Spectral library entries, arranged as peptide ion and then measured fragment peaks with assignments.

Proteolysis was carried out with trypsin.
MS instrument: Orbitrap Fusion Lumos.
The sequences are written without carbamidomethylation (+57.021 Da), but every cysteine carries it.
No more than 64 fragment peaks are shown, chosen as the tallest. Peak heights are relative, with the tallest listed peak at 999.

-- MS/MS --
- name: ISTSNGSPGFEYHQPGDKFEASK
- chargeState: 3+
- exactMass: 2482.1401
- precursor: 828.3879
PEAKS
> 110.071 : 63 (imm. H)
> 129.102 : 54 (y1-H2O)
> 143.081 : 37
> 147.113 : 42 (y1)
> 155.117 : 35
> 161.092 : 73 (internal ST-CO)
> 171.076 : 74 (internal ST-H2O)
> 173.128 : 127 (a2)
> 183.113 : 83 (b2-H2O)
> 189.086 : 77 (internal ST)
> 201.123 : 123 (b2)
> 202.082 : 43 (internal SN)
> 234.144 : 96 (y2)
> 241.092 : 34 (internal SNG-H2O)
> 259.102 : 49 (internal SNG)
> 266.123 : 47 (internal HQ)
> 284.160 : 93 (b3-H2O)
> 301.124 : 39
> 305.181 : 117 (y3)
> 398.205 : 45 (internal PGDK)
> 429.178 : 89
> 431.191 : 137 (internal PGFE)
> 434.223 : 94 (y4)
> 527.258 : 48
> 558.233 : 45 (internal EYHQ)
> 566.258 : 69
> 581.293 : 130 (y5)
> 594.257 : 101 (internal PGFEY)
> 674.313 : 78 (internal PGDKFE)
> 703.323 : 66
> 709.387 : 157 (y6)
> 731.311 : 157 (internal PGFEYH)
> 745.344 : 132
> 748.337 : 75
> 810.358 : 40
> 814.368 : 35
> 832.383 : 113
> 842.373 : 41
> 859.371 : 285
> 870.406 : 35 (y15++)
> 881.433 : 53 (y8)
> 920.417 : 41
> 946.408 : 45
> 960.469 : 72 (y9-H2O)
> 978.486 : 947 (y9)
> 1047.970 : 63 (y19++)
> 1088.539 : 39 (y10-H2O)
> 1089.526 : 253 (y10-NH3)
> 1106.542 : 58 (y10)
> 1128.471 : 74
> 1243.601 : 145 (y11)
> 1406.669 : 41 (y12)
> 1535.703 : 40 (y13)
> 1690.743 : 58
> 1740.786 : 64
> 1818.836 : 157 (y16-H2O)
> 1836.848 : 999 (y16)
> 1923.883 : 153 (y17)
> 1980.913 : 183 (y18)
> 1982.901 : 65
> 2164.963 : 70 (y20-NH3)
> 2181.988 : 144 (y20)
> 2283.021 : 73 (y21)
> 2370.061 : 72 (y22)
Assignment confidence: 99%

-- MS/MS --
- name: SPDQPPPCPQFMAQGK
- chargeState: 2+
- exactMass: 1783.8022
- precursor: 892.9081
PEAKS
> 101.070 : 34 (imm. Q)
> 126.055 : 41
> 129.102 : 41 (y1-H2O)
> 133.060 : 27
> 147.112 : 30 (y1)
> 157.097 : 129 (a2)
> 167.081 : 26 (b2-H2O)
> 185.092 : 141 (b2)
> 195.112 : 28 (internal PP)
> 204.134 : 105 (y2)
> 213.087 : 126 (internal PD)
> 226.118 : 53 (internal QP)
> 227.102 : 37
> 244.092 : 42 (internal DQ)
> 244.165 : 47
> 258.090 : 51 (internal PC)
> 282.108 : 92 (b3-H2O)
> 300.118 : 226 (b3)
> 314.182 : 30 (y3-H2O)
> 315.166 : 56 (y3-NH3)
> 317.145 : 269
> 332.192 : 42 (y3)
> 341.144 : 165 (internal PDQ)
> 355.143 : 40 (internal PPC)
> 373.188 : 43 (internal PQF)
> 400.181 : 44 (a4)
> 403.229 : 82 (y4)
> 410.165 : 43 (b4-H2O)
> 411.149 : 36 (b4-NH3)
> 428.176 : 182 (b4)
> 452.196 : 55 (internal PPPC)
> 490.195 : 28
> 504.227 : 33 (internal PQFM)
> 525.228 : 39 (b5)
> 534.268 : 67 (y5)
> 575.264 : 41 (internal PQFMA)
> 580.256 : 47 (internal PPCPQ)
> 600.314 : 60
> 622.284 : 34 (b6)
> 664.312 : 83 (y6-NH3)
> 677.306 : 35 (internal PPPCPQ)
> 681.335 : 59 (y6)
> 703.322 : 29 (internal PQFMAQ)
> 727.322 : 35 (internal PPCPQF)
> 824.379 : 32
> 828.421 : 120
> 832.351 : 29
> 858.362 : 60
> 906.447 : 329 (y8)
> 929.394 : 59
> 939.460 : 45
> 955.416 : 41
> 1010.500 : 84
> 1026.445 : 45
> 1057.463 : 60
> 1066.475 : 67 (y9)
> 1123.581 : 60
> 1132.492 : 35
> 1154.511 : 28
> 1163.530 : 367 (y10)
> 1222.652 : 47
> 1242.566 : 49
> 1260.583 : 999 (y11)
> 1357.637 : 748 (y12)
Assignment confidence: 99%